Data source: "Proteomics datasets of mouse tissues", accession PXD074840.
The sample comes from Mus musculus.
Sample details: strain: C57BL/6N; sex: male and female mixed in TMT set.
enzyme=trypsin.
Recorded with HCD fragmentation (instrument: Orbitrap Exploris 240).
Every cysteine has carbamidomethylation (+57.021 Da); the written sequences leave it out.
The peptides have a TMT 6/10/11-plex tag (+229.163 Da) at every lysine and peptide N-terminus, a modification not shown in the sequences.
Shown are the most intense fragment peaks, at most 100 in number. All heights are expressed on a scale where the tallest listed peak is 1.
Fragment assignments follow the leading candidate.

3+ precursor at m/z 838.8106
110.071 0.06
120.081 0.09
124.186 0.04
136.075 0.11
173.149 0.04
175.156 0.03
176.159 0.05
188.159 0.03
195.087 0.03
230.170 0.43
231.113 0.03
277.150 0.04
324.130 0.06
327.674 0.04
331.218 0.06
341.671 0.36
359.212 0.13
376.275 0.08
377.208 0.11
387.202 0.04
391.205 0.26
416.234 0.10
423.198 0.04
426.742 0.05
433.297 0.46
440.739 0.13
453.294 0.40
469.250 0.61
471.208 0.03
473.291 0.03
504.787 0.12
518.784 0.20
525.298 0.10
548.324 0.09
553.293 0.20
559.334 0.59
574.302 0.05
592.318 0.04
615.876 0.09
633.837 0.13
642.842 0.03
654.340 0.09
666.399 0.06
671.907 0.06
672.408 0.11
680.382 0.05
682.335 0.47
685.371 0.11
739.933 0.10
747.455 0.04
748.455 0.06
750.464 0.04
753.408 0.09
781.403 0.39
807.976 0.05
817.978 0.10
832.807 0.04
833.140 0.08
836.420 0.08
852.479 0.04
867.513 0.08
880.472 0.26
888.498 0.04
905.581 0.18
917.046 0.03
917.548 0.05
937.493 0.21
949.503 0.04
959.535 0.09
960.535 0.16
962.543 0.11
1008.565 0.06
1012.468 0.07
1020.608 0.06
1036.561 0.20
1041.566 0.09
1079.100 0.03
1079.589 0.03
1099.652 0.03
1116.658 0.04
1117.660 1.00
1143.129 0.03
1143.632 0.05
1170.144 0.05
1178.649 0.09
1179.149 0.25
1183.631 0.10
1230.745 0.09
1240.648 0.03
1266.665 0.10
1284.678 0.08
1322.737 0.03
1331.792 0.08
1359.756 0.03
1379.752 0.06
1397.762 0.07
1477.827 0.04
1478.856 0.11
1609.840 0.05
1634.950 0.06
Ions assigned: 110.071 is immonium H, 120.081 is immonium F, 195.087 is internal GH, 230.170 is intact tag, 277.150 is b3++, 324.130 is internal GHE, 331.218 is a1, 341.671 is b4++, 359.212 is b1, 376.275 is y1, 391.205 is b5++, 416.234 is b2, 423.198 is internal GHEV, 433.297 is y2, 440.739 is b6++, 453.294 is y4++, 469.250 is b7++, 473.291 is internal DK, 518.784 is b8++, 525.298 is a3, 548.324 is y3, 553.293 is b3, 559.334 is y6++, 592.318 is b9++, 615.876 is y7++, 633.837 is b10-H2O++, 642.842 is b10++, 654.340 is a4, 666.399 is y8++, 682.335 is b4, 685.371 is internal PDKD, 739.933 is y9++, 753.408 is a5, 781.403 is b5, 817.978 is y11++, 832.807 is precursor-H2O+++, 833.140 is precursor-NH3+++, 852.479 is a6, 867.513 is y12++, 880.472 is b6, 905.581 is y4, 917.046 is y13++, 917.548 is y13++ 13C, 937.493 is b7, 1008.565 is a8, 1020.608 is y5, 1036.561 is b8, 1041.566 is b15++, 1099.652 is y6-H2O, 1117.660 is y6, 1183.631 is b9, 1230.745 is y7, 1266.665 is b10-H2O, 1284.678 is b10, 1331.792 is y8, 1379.752 is b11-H2O, 1397.762 is b11, 1478.856 is y9, 1609.840 is b13, 1634.950 is y11
Proposed peptide: EGHEVVGVFTIPDKDGK
Posterior probability: 0.99
Competing matches: nothing close
Modifications: only the fixed ones
Calculated mass: 2513.4098 Da
Share of listed intensity explained: 79%
Bond coverage: 16 of 16
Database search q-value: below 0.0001
Taxon: Mus musculus
Neutral mass: 2513.410 Da